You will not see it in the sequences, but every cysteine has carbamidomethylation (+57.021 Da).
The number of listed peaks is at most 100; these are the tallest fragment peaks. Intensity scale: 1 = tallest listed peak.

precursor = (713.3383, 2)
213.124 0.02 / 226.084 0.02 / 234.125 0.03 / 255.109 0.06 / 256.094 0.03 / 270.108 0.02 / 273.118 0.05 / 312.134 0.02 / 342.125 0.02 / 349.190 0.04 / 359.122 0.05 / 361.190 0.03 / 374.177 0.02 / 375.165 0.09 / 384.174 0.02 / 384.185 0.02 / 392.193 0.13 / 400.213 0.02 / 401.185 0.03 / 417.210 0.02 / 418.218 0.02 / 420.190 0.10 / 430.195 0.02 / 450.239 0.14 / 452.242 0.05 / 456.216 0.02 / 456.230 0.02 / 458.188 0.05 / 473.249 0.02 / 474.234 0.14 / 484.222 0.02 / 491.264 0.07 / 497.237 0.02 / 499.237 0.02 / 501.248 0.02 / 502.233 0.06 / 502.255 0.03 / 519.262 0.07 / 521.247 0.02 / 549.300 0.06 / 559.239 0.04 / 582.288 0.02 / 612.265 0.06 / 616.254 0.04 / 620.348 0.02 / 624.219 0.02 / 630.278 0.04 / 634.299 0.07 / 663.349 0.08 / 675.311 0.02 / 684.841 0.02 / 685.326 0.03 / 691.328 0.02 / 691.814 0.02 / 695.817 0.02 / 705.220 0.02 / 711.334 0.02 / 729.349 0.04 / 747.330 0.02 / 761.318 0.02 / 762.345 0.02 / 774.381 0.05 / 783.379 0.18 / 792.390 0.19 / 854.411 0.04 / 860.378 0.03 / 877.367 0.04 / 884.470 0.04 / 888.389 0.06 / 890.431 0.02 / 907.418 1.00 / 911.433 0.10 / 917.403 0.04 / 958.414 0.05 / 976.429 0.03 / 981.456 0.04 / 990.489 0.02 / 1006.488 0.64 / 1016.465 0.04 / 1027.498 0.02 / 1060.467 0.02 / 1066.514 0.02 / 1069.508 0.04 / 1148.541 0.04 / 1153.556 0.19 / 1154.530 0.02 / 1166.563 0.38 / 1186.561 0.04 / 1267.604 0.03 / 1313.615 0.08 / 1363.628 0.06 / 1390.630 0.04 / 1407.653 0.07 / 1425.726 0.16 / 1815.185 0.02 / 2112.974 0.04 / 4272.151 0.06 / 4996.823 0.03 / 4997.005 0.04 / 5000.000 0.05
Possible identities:
1) GTNFVDENVTAMK (0.99)
Modified residues: none
Elemental formula: C60H96N16O22S
Calculated mass: 1424.6606 Da
Error: +1.0 ppm
Explained intensity: 52%
Cleavages seen: 10 of 12
Precursor neutral mass: 1424.662 Da
Residues the ladder does not order: G1-T2, M12-K13
Ion assignments:
  255.109 b3-H2O
  256.094 b3-NH3
  273.118 b3
  349.190 y3
  359.122 int(DEN)
  392.193 a4
  420.190 b4
  450.239 y4
  458.188 int(VDEN)
  491.264 a5
  501.248 b5-H2O
  502.233 b5-NH3
  519.262 b5
  549.300 y5
  634.299 y11²⁺
  663.349 y6
  774.381 y7-H2O
  792.390 y7
  877.367 b8
  907.418 y8
  958.414 b9-H2O
  976.429 b9
  1006.488 y9
  1060.467 b10-NH3
  1148.541 b11
  1153.556 y10
  1267.604 y11

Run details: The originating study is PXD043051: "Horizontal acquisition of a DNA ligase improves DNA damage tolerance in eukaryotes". Derived from Adineta vaga. The sample: material: whole animal soluble protein extract. Protease used: trypsin. The peptides were measured on timsTOF Pro.